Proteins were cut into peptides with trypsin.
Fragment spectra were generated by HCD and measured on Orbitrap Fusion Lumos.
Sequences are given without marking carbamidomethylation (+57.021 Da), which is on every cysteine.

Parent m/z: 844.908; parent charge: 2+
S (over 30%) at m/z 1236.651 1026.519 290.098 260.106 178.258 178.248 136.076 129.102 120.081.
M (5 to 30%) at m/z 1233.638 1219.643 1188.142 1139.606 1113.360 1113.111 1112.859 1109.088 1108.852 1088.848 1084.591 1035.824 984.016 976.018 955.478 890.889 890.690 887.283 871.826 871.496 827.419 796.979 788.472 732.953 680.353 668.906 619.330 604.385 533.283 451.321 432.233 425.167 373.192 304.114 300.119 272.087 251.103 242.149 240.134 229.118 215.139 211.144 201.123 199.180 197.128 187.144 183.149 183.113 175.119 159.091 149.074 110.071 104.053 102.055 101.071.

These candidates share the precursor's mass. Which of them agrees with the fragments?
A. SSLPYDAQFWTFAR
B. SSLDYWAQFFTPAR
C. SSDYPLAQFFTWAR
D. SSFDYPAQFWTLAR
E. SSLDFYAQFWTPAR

SSDYPLAQFFTWAR, choice C. b and y ions matched: 5 for A, 1 for B, 10 for C, 1 for D and 1 for E.

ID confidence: firm
What each peak is: 175.119 y1 | 432.233 y3 | 533.283 y4 | 680.353 y5 | 827.419 y6 | 955.478 y7 | 1026.519 y8 | 1139.606 y9 | 1236.651 y10 | 290.098 b3 | 272.087 b3-H2O | 101.071 immonium Q | 120.081 immonium F | 136.076 immonium Y | 159.091 immonium W